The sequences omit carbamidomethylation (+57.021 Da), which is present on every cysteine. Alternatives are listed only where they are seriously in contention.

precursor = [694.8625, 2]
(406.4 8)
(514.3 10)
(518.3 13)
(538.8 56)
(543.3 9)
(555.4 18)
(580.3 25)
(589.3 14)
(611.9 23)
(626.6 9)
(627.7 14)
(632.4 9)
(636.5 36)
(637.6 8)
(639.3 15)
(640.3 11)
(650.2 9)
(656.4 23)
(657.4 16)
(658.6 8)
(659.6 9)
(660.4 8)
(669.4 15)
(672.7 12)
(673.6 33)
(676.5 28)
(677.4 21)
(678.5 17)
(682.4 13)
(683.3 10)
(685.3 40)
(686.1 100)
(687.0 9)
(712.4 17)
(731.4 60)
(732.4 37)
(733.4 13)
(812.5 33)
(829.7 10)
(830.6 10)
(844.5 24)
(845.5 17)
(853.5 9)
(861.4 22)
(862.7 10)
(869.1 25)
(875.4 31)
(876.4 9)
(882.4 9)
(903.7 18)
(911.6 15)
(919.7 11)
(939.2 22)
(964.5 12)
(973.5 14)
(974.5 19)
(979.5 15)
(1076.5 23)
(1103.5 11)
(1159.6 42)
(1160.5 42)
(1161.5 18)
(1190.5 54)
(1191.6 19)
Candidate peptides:
1) VVSDIDEIELEK (90%)
Modified residues: none
Bond coverage: 4 of 11
Explained peaks: 514.3 = b5; 518.3 = y4; 686.1 = prec-H2O(2+); 853.5 = b8-H2O; 875.4 = y7; 876.4 = y7 isotope; 1103.5 = y9; 1190.5 = y10; 1191.6 = y10 isotope

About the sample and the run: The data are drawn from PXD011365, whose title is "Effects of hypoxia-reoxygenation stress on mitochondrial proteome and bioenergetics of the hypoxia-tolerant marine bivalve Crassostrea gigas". In terms of species, the sample is from Magallana gigas. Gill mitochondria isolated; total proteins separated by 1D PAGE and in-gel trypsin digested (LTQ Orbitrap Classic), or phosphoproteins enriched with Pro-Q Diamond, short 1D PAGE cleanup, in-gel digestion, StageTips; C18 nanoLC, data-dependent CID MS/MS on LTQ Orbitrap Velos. Recorded for this sample: material: gill mitochondria; extract: phosphoprotein-enriched mitochondrial proteins. Proteins were proteolysed with trypsin. Low-resolution MS/MS; allow 0.5 m/z on fragment masses.